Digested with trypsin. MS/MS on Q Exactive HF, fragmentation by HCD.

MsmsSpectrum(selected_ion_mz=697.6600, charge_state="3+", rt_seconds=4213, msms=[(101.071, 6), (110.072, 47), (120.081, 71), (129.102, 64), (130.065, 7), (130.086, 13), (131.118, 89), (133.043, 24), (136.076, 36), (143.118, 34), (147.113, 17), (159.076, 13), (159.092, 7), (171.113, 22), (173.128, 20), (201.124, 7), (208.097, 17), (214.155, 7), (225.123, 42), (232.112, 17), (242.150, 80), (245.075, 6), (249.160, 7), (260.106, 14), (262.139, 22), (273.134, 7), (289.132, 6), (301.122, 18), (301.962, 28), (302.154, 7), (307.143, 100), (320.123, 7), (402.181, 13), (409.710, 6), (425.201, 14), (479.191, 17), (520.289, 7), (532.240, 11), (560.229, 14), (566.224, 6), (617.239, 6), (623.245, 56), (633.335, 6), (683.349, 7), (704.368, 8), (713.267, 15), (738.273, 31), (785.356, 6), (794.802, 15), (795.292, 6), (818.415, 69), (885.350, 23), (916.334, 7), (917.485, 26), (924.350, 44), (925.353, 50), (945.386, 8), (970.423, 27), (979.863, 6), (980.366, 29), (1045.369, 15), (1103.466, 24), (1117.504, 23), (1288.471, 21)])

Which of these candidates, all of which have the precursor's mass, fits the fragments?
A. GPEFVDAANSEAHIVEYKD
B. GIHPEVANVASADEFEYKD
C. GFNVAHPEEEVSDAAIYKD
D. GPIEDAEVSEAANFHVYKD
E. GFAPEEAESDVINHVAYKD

Candidate B: GIHPEVANVASADEFEYKD.

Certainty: 99%
Interpreted peaks: 110.07 (Imm-H), 120.08 (Imm-F), 136.08 (Imm-Y), 143.12 (a2), 171.11 (b2), 262.14 (y2), 409.71 (b8++), 425.20 (y3), 633.34 (b6), 704.37 (b7), 818.42 (b8), 917.49 (b9), 945.39 (y7), 1103.47 (y9)